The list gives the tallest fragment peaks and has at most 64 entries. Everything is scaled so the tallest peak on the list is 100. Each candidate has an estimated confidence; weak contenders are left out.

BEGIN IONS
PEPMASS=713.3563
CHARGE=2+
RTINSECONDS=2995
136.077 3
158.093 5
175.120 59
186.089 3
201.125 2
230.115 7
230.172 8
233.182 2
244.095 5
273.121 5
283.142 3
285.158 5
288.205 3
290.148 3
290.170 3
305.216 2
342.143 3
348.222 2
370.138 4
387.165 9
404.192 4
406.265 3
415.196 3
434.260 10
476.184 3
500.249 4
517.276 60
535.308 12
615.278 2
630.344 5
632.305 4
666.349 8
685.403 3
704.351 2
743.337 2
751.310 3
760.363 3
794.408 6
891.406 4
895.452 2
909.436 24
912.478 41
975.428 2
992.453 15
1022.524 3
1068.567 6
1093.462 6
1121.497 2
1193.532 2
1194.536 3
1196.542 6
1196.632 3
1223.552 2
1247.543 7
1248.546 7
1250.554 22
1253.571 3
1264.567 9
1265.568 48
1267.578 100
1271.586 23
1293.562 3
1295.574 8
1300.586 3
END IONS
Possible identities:
1. [TMTpro]-ETMQDLNDR 0.99
Mods: a TMTpro tag on the N-terminus
Elemental formula: C51[13C]7H97N15[15N]2O22S
Calculated monoisotopic mass: 1424.6890 Da
Bonds covered: 8 of 8
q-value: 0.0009
Measured neutral mass: 1424.698 Da
Stretches of unproven order: none
Fragment ions: 158.093 = y1-NH3+, 175.120 = y1+, 273.121 = y2-NH3+, 290.148 = y2+, 305.216 = whole tag, 387.165 = y3-NH3+, 404.192 = y3+, 406.265 = a1+, 434.260 = b1+, 476.184 = TMQD internal, 500.249 = y4-NH3+, 517.276 = y4+, 535.308 = b2+, 615.278 = y5-NH3+, 632.305 = y5+, 666.349 = b3+, 704.351 = prec-H2O++, 743.337 = y6-NH3+, 760.363 = y6+, 794.408 = b4+, 891.406 = y7+, 909.436 = b5+, 975.428 = y8-NH3+, 992.453 = y8+, 1022.524 = b6+

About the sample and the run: The specimen is from Mus musculus. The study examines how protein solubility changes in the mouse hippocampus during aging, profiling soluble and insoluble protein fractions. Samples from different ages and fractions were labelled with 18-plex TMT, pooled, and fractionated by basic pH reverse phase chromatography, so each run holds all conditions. Sample conditions: run type: fraction series; material: hippocampus; fraction: 14. Enzymatic digestion was performed using trypsin. Instrument: Orbitrap Exploris 480 (fragmentation by HCD).